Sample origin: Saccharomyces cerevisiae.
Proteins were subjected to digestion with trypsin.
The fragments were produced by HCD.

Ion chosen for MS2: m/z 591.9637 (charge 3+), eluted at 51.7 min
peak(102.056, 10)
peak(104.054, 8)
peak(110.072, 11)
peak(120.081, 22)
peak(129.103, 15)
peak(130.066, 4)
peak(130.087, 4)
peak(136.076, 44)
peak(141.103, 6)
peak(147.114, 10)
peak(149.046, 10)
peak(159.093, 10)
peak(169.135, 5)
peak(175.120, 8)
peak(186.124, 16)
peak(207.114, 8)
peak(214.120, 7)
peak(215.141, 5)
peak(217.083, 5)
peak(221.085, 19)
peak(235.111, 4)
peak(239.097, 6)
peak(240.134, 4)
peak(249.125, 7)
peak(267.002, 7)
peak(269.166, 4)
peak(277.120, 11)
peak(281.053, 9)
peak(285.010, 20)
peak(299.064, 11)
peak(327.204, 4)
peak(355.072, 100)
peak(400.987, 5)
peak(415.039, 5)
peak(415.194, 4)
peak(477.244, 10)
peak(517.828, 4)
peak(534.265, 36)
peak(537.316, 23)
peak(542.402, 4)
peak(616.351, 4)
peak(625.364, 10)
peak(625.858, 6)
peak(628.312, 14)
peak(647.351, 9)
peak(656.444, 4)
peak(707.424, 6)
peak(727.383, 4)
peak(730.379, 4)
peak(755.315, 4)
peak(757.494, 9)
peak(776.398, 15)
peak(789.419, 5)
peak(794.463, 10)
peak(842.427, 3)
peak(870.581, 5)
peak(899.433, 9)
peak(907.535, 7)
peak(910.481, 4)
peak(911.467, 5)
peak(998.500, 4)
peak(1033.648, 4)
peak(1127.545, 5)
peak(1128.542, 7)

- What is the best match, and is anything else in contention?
  HYDLVVN(deam)GVELGGGSTR
Estimated confidence: 98%
Competing matches: none

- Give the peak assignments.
  136.076: immonium Y; 534.265: y6; 776.398: y8; 628.312: b5; 110.072: immonium H; 477.244: y5; 102.056: immonium E; 647.351: y7; 899.433: b8; 175.120: y1; 1128.542: b10 isotope; 1127.545: b10; 998.500: b9; 727.383: b6

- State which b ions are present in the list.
  b5, b6, b8, b9 and b10.

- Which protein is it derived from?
  Aspartate--tRNA ligase, mitochondrial (MSD1, P15179), residues 544 to 560.